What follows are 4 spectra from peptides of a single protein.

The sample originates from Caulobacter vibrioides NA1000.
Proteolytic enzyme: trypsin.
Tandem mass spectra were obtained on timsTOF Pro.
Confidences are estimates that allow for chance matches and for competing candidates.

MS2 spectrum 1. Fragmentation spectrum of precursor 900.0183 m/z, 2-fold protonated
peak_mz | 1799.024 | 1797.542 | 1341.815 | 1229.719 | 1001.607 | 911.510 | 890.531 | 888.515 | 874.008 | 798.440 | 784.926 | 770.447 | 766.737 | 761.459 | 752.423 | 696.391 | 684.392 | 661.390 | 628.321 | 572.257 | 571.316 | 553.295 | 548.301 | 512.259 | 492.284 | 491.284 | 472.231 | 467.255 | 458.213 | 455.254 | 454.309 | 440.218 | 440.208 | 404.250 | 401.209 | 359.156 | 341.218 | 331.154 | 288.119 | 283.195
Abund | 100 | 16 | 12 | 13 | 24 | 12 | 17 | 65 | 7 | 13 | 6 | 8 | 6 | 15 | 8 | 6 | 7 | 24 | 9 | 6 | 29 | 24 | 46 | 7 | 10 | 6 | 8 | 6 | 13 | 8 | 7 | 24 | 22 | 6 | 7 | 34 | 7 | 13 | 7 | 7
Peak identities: 404.25 = y4, 491.28 = y5 +S, 548.30 = y6 +G, 661.39 = y7 +I, 888.52 = y10 +GAV, 1001.61 = y11 +L, 1341.82 = y15, 288.12 = b3 +TEG, 359.16 = b4 +A, 571.32 = b6 +VL, 628.32 = b7 +G, 798.44 = b9 +GL, 911.51 = b10 +L, 440.22 = b5-H2O, 553.30 = b6-H2O, 1799.02 = parent, 341.22 = GAVL internal
Peptide call: TEGAVLGGLLGAVIGSSIGK
ID confidence: almost certain, 99%

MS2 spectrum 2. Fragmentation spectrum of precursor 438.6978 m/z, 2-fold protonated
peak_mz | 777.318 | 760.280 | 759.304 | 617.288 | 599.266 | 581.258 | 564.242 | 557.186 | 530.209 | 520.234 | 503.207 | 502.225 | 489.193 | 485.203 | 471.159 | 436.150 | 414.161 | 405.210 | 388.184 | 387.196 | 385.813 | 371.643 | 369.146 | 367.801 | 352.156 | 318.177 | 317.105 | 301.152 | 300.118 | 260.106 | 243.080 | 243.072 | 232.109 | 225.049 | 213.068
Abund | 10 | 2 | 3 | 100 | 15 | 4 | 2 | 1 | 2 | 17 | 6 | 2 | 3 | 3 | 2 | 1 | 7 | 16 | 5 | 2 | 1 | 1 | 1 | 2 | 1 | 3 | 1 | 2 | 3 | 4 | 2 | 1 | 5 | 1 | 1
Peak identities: 318.18 = y3 +NGK, 405.21 = y4 +S, 520.23 = y5 +D, 617.29 = y6 +P, 777.32 = y7 +C[+57.0215], 260.11 = b2 +VC[+57.0215], 301.15 = y3-NH3, 387.20 = y4-H2O, 388.18 = y4-NH3, 502.23 = y5-H2O, 503.21 = y5-NH3, 759.30 = y7-H2O, 232.11 = a2, 300.12 = PDS internal, 414.16 = PDSN internal
Peptide call: VC[+57.0215]PDSNGK
ID confidence: almost certain, 99%

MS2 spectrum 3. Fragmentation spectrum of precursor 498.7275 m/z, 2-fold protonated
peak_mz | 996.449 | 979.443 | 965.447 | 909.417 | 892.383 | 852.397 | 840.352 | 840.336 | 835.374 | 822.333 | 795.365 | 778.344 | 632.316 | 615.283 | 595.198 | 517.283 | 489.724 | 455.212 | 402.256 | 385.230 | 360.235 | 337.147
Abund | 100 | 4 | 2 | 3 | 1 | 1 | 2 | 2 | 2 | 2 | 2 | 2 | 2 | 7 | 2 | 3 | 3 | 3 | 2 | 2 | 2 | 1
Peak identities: 402.26 = y3 +ARR, 517.28 = y4 +D, 632.32 = y5 +D, 795.37 = y6 +Y, 852.40 = y7 +G, 909.42 = y8 +G, 455.21 = y8++, 595.20 = b6, 822.33 = b8 +AR, 385.23 = y3-NH3, 615.28 = y5-NH3, 778.34 = y6-NH3, 835.37 = y7-NH3, 892.38 = y8-NH3, 489.72 = parent-H2O++, 996.45 = parent
Peptide call: SGGYDDARR
ID confidence: almost certain, 99%

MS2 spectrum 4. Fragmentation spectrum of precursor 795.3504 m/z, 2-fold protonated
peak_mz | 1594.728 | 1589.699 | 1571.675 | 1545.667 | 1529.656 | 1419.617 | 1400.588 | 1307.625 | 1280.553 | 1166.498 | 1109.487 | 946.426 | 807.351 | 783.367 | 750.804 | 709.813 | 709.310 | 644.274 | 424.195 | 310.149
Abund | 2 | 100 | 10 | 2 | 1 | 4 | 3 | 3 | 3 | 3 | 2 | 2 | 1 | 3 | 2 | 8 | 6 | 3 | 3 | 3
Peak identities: 783.37 = y6, 946.43 = y7 +Y, 1109.49 = y8 +Y, 1166.50 = y9 +G, 1280.55 = y10 +N, 709.31 = y11++ +H, 310.15 = b3 +TAH, 424.20 = b4 +N, 644.27 = b6 +GY, 807.35 = b7 +Y, 1400.59 = y11-NH3, 1589.70 = parent, 709.81 = y11++ isotope
Peptide call: TAHNGYYESQTYR
ID confidence: almost certain, 99%

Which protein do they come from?
17 kDa surface antigen (CCNA_01386, A0A0H3C987).

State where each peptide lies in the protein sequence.
TEGAVLGGLLGAVIGSSIGK (90-109), TAHNGYYESQTYR (124-136), SGGYDDARR (137-145), VCPDSNGK (201-208).

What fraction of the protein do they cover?
Coverage: 50 of 213 residues, 23%.